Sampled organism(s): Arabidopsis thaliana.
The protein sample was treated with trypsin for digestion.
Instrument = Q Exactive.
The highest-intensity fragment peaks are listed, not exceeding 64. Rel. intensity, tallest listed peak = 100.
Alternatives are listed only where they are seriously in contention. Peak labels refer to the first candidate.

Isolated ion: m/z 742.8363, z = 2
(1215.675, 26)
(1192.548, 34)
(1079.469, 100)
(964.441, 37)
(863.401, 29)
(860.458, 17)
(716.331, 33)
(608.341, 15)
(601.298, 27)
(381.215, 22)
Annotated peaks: 1079.469: y9, 964.441: y8, 1192.548: y10, 716.331: y6, 863.401: y7, 601.298: y5, 381.215: y3
Leading candidate: EYIDTFDGYSFK 99%
Modified residues: none | Formula: C70H93N13O23 | Monoisotopic mass: 1483.6507 Da | Matched intensity: 83% | Backbone bonds with an ion: 7 of 11 | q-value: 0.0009 | Order taken from the database: E1-Y2, G8-Y9, S10-K12